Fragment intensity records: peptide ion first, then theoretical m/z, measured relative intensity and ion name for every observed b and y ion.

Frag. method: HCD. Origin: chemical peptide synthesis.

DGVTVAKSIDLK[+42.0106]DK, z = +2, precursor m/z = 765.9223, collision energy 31
(147.113 | 13) <y1+>
(173.056 | 6) <b2+>
(262.140 | 27) <y2+>
(272.124 | 28) <b3+>
(373.172 | 41) <b4+>
(432.245 | 23) <y3+>
(472.240 | 9) <b5+>
(494.787 | 7) <y8++>
(530.306 | 14) <y9++>
(543.277 | 9) <b6+>
(545.329 | 41) <y4+>
(579.840 | 13) <y10++>
(630.364 | 47) <y11++>
(660.356 | 22) <y5+>
(671.372 | 3) <b7+>
(679.898 | 8) <y12++>
(708.409 | 34) <y13++>
(758.404 | 7) <b8+>
(773.440 | 15) <y6+>
(860.472 | 83) <y7+>
(871.488 | 4) <b9+>
(986.515 | 16) <b10+>
(988.567 | 56) <y8+>
(1059.604 | 100) <y9+>
(1099.599 | 4) <b11+>
(1158.673 | 27) <y10+>
(1259.721 | 29) <y11+>
(1269.705 | 4) <b12+>
(1384.732 | 8) <b13+>

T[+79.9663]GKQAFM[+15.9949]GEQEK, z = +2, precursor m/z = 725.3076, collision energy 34
(147.113 | 38) <y1+>
(276.155 | 33) <y2+>
(404.214 | 30) <y3+>
(495.196 | 2) <b4+>
(542.242 | 7) <y9++>
(590.278 | 55) <y5+>
(606.290 | 16) <y10++>
(634.801 | 22) <y11++>
(737.313 | 31) <y6+>
(884.382 | 54) <y7+>
(955.419 | 78) <y8+>
(1083.478 | 100) <y9+>
(1268.594 | 5) <y11+>

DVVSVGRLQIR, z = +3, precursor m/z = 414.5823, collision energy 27
(175.119 | 4) <y1+>
(215.103 | 11) <b2+>
(371.738 | 3) <y6++>
(421.272 | 6) <y7++>
(464.788 | 44) <y8++>
(514.322 | 100) <y9++>

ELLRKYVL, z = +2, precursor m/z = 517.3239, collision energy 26
(132.102 | 16) <y1+>
(231.170 | 36) <y2+>
(243.134 | 19) <b2+>
(394.234 | 3) <y3+>
(396.261 | 9) <y6++>
(402.242 | 27) <b6++>
(451.777 | 100) <b7++>
(452.803 | 28) <y7++>
(512.319 | 6) <b4+>
(522.329 | 3) <y4+>
(640.414 | 19) <b5+>
(678.430 | 7) <y5+>
(791.514 | 19) <y6+>
(803.477 | 26) <b6+>
(902.546 | 9) <b7+>

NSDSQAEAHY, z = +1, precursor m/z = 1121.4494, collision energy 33
(202.082 | 11) <b2+>
(317.109 | 4) <b3+>
(319.140 | 100) <y2+>
(390.177 | 53) <y3+>
(404.141 | 12) <b4+>
(519.220 | 26) <y4+>
(532.200 | 11) <b5+>
(590.257 | 25) <y5+>
(603.237 | 20) <b6+>
(718.315 | 5) <y6+>
(732.279 | 13) <b7+>
(803.317 | 15) <b8+>
(805.348 | 26) <y7+>
(920.374 | 6) <y8+>
(940.375 | 40) <b9+>
(1007.406 | 6) <y9+>

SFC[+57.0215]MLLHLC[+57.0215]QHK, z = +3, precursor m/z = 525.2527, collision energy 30
(147.113 | 9) <y1+>
(235.108 | 12) <b2+>
(284.172 | 6) <y2+>
(395.138 | 2) <b3+>
(411.706 | 6) <y6++>
(468.248 | 2) <y7++>
(524.790 | 21) <y8++>
(572.261 | 5) <y4+>
(590.310 | 26) <y9++>
(670.325 | 100) <y10++>
(685.345 | 12) <y5+>
(743.859 | 5) <y11++>
(822.404 | 15) <y6+>
(935.488 | 10) <y7+>
(1048.572 | 3) <y8+>

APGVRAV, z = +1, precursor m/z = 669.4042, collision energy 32
(169.097 | 14) <b2+>
(189.123 | 2) <y2+>
(226.119 | 17) <b3+>
(325.187 | 33) <b4+>
(345.224 | 15) <y3+>
(444.293 | 4) <y4+>
(481.288 | 100) <b5+>
(501.314 | 17) <y5+>
(552.325 | 36) <b6+>
(598.367 | 12) <y6+>

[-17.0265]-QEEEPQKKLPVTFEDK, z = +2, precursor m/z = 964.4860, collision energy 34
(147.113 | 27) <y1+>
(241.082 | 58) <b2+>
(262.140 | 79) <y2+>
(370.124 | 41) <b3+>
(391.182 | 33) <y3+>
(499.167 | 18) <b4+>
(538.251 | 45) <y4+>
(547.280 | 2) <b9++>
(595.806 | 1) <b10++>
(596.220 | 2) <b5+>
(602.850 | 2) <y10++>
(639.298 | 54) <y5+>
(645.340 | 1) <b11++>
(666.880 | 1) <y11++>
(695.864 | 1) <b12++>
(715.406 | 36) <y12++>
(724.278 | 2) <b6+>
(738.367 | 7) <y6+>
(769.398 | 1) <b13++>
(779.927 | 2) <y13++>
(833.920 | 1) <b14++>
(835.420 | 100) <y7+>
(891.433 | 9) <b15++>
(948.504 | 34) <y8+>
(980.468 | 23) <b8+>
(1076.599 | 32) <y9+>
(1093.552 | 29) <b9+>
(1190.605 | 2) <b10+>
(1204.694 | 17) <y10+>
(1289.674 | 7) <b11+>
(1332.752 | 3) <y11+>
(1390.721 | 3) <b12+>
(1429.805 | 8) <y12+>
(1537.790 | 2) <b13+>
(1666.832 | 1) <b14+>

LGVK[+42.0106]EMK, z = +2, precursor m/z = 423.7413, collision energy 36
(147.113 | 30) <y1+>
(171.113 | 22) <b2+>
(270.181 | 18) <b3+>
(278.153 | 54) <y2+>
(289.154 | 1) <y4++>
(338.689 | 3) <y5++>
(407.196 | 27) <y3+>
(440.287 | 3) <b4+>
(577.301 | 80) <y4+>
(676.370 | 21) <y5+>
(733.391 | 100) <y6+>

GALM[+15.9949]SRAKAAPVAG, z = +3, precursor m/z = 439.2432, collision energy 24
(129.066 | 5) <b2+>
(147.076 | 36) <y2+>
(242.150 | 4) <b3+>
(343.198 | 1) <y4+>
(389.185 | 2) <b4+>
(414.235 | 2) <y5+>
(487.266 | 21) <b10++>
(535.792 | 10) <b11++>
(537.790 | 2) <y11++>
(585.327 | 100) <b12++>
(594.332 | 10) <y12++>
(620.845 | 8) <b13++>
(632.318 | 1) <b6+>
(703.356 | 2) <b7+>
(831.451 | 1) <b8+>
(973.525 | 3) <b10+>

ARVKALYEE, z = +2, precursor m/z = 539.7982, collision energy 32
(148.060 | 32) <y1+>
(228.146 | 10) <b2+>
(277.103 | 20) <y2+>
(320.219 | 11) <b6++>
(327.214 | 5) <b3+>
(401.750 | 27) <b7++>
(440.166 | 15) <y3+>
(455.309 | 29) <b4+>
(466.272 | 40) <b8++>
(526.346 | 41) <b5+>
(553.250 | 2) <y4+>
(639.430 | 100) <b6+>
(752.383 | 3) <y6+>
(802.493 | 95) <b7+>
(851.451 | 4) <y7+>
(931.536 | 31) <b8+>